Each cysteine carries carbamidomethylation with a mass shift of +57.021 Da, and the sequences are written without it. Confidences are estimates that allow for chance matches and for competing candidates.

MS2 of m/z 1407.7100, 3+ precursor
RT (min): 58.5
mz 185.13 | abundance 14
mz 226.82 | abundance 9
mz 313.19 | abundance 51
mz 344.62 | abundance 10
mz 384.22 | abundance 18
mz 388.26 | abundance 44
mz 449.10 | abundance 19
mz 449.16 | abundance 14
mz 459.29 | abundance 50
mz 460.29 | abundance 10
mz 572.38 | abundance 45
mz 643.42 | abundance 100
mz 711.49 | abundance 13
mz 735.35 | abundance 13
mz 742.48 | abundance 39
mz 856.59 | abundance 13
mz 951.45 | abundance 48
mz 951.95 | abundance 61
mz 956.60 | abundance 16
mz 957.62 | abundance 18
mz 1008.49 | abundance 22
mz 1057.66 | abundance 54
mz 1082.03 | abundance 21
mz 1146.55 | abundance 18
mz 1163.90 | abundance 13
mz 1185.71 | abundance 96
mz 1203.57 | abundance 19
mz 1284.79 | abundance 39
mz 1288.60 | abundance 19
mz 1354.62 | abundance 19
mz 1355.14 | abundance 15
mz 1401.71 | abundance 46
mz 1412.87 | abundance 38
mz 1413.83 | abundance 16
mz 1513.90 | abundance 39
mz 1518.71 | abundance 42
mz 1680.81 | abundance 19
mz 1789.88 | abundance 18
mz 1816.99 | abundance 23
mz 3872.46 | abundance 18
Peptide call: AIQAYGMKPHDIFEAN(deam)DLFENGNMTQVQTTLVALAGLAK (confidence 95%)
Formula: C187H294N48O59S2
Calculated monoisotopic mass: 4220.0922 Da
Mass error: +3.8 ppm
Bond coverage: 20 of 38
Species: Homo sapiens
Observed mass: 4220.108 Da
Peak identities:
mz,ion
185.13,b2
313.19,b3
384.22,b4
388.26,y4
459.29,y5
572.38,y6
643.42,y7
735.35,b7
742.48,y8
951.95,b17^2
956.60,y10
1008.49,b18^2
1057.66,y11
1082.03,b19^2
1146.55,b20^2
1185.71,y12
1203.57,b21^2
1284.79,y13
1354.62,b24^2
1401.71,p-H2O^3
1412.87,y14
1513.90,y15
1518.71,b27^2
1789.88,b32^2

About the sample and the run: The origin of the sample is Homo sapiens. Protease for the digest: trypsin. Dissociation method: HCD.